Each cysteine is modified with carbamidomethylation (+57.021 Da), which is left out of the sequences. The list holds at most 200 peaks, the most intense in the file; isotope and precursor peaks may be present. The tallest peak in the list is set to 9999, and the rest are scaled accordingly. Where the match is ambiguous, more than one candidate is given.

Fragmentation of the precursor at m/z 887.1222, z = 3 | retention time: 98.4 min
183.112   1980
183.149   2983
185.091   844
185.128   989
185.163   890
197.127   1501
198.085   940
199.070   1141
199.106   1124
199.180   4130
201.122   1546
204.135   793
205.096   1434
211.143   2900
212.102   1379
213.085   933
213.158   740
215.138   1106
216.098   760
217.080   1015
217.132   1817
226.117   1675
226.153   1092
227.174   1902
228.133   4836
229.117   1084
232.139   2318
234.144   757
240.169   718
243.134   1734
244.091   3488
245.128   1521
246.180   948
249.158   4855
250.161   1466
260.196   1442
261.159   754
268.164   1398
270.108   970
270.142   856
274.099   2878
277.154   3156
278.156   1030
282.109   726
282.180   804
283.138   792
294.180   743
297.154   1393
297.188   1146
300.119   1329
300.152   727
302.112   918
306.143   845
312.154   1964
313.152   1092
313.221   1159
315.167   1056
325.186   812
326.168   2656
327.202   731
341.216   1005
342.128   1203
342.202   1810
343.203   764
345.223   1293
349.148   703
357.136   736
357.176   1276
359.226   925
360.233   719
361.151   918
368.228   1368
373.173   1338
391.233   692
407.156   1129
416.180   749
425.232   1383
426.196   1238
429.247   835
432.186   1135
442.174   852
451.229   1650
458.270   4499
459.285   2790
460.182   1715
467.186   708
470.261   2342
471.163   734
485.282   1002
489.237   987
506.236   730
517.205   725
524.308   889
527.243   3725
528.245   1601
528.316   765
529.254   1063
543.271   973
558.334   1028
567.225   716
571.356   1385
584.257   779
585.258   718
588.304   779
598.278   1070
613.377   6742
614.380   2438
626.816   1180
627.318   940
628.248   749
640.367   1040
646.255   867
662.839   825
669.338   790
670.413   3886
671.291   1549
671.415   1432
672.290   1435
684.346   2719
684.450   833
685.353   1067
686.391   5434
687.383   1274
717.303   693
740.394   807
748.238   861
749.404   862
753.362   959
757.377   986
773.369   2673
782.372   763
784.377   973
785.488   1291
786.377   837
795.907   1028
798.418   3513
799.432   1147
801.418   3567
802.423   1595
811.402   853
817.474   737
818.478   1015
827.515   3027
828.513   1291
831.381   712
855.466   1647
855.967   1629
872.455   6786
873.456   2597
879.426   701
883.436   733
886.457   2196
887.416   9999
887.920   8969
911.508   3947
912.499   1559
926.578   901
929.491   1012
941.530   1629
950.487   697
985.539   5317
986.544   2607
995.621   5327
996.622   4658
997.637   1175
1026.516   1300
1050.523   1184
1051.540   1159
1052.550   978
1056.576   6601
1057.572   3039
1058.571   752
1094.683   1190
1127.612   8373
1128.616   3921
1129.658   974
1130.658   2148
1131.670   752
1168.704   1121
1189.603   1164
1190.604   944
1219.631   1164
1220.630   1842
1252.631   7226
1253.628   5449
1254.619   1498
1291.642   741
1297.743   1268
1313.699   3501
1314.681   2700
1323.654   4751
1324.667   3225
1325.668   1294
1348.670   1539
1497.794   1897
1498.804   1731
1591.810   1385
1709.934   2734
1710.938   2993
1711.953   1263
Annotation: 451.229 is y3 | 226.117 is y3(2+) | 798.418 is y6 | 911.508 is y7 | 1026.516 is y8 | 1252.631 is y10 | 626.816 is y10(2+) | 1323.654 is y11 | 795.907 is y14(2+) | 228.133 is b3 | 341.216 is b4 | 470.261 is b5 | 640.367 is b7 | 684.346 is y5-NH3 | 1051.540 is b12-H2O | 313.221 is a4 | 627.318 is y10(2+) 13C | 685.353 is y5-NH3 13C | 1052.550 is b12-H2O 13C | 1253.628 is y10 13C | 1324.667 is y11 13C | 1325.668 is y11 13C2
Suggested sequence: AGVLEVAVSDAGPGIAPEDLPHIFER
Posterior probability: 0.90
Runners-up: nothing close
Chemical formula: C119H187N31O38; Intensity explained: 15%; Bonds covered: 11 of 25; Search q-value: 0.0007; Precursor neutral mass: 2658.345 Da

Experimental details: Source species: Nitrospira moscoviensis. Sample conditions: run type: fraction series; strain: M-1; genome: NZ_CP011801.1; material: cells; medium: NOB mineral salts medium with nitrite; setting: membrane bioreactor, steady state; extract: soluble protein fraction, high pH reversed-phase fractionated; fraction: high pH fraction 6. Digestion was done with trypsin. Tandem mass spectra were obtained on Q Exactive.